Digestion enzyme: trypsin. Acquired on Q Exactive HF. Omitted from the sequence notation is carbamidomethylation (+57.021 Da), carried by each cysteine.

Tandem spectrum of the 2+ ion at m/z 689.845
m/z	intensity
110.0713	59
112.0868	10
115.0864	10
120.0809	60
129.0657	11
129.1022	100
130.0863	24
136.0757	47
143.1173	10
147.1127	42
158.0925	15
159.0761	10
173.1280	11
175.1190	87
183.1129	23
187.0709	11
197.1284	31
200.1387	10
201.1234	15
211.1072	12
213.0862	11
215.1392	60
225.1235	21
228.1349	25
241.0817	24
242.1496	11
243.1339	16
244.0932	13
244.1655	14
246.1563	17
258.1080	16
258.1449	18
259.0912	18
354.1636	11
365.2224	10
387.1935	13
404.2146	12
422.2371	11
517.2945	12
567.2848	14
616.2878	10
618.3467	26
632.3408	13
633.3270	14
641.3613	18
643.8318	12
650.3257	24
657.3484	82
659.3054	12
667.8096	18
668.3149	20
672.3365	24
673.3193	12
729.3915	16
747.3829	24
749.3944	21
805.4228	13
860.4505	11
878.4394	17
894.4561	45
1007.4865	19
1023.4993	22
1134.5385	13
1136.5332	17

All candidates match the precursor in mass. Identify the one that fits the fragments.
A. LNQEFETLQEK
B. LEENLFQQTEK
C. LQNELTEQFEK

Option A: LNQEFETLQEK. In terms of matched b and y ions, the counts are 8 for A, 3 for B and 4 for C.

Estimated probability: 0.99
Matched peaks: 120.0809 is immonium F, 129.1022 is y1-18, 130.0863 is y1-17, 147.1127 is y1, 200.1387 is a2, 211.1072 is b2-17, 228.1349 is b2, 258.1449 is y2-18, 404.2146 is y3, 517.2945 is y4, 567.2848 is y9-18^2, 618.3467 is y5, 747.3829 is y6, 894.4561 is y7, 1023.4993 is y8, 1134.5385 is y9-17